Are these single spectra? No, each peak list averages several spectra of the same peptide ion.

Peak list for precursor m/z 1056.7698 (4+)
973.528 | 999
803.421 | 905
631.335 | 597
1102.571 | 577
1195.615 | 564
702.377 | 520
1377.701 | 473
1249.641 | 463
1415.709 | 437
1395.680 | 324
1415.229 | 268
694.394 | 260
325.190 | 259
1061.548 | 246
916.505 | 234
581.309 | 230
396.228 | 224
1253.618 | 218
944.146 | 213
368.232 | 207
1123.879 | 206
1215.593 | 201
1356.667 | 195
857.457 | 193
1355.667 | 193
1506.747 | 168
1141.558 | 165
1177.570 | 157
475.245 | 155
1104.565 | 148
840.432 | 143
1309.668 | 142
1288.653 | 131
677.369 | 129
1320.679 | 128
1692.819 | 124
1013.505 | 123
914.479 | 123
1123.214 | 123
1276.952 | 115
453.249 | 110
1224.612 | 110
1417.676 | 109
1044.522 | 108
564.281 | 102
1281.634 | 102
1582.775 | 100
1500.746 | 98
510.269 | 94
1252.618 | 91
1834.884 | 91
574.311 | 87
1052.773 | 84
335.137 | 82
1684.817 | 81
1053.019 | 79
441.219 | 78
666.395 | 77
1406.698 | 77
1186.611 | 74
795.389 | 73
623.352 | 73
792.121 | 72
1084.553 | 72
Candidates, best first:
1) APNLGQLYGFYGNPNLDPEKSKQWEGAFEGLTAGVNWR (prob. 0.99)
Protein: Vitamin B12 transporter BtuB (btuB, P06129); Residues: 415-452; Species: Escherichia coli; Order not shown by the fragments: A1-L4, P14-N15, L16-D17, P18-Q23, N36-R38
Annotation:
  325.190 internal-PNL
  335.137 internal-YGN
  368.232 a4
  396.228 b4
  453.249 b5
  475.245 y3
  510.269 internal-PNLGQ
  564.281 b6-NH3
  574.311 y4
  581.309 b6
  623.352 internal-PNLGQL
  631.335 y5
  666.395 a7
  677.369 b7-NH3
  694.394 b7
  702.377 y6
  803.421 y7
  840.432 b8-NH3
  857.457 b8
  914.479 b9
  916.505 y8
  973.528 y9
  1044.522 b10-NH3
  1061.548 b10
  1102.571 y10
  1123.214 y30^3
  1177.570 y31^3
  1186.611 y21-H2O^2
  1195.615 y21^2
  1224.612 b11
  1249.641 y11
  1276.952 y34^3
  1281.634 b12
  1309.668 y23^2
  1320.679 y12
  1377.701 y13
  1395.680 b13
  1406.698 y25-NH3^2
  1500.746 y27^2
  1506.747 y14
  1692.819 y15
  1834.884 b17

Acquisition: The sample was prepared from Escherichia coli. How were the ions fragmented? By HCD.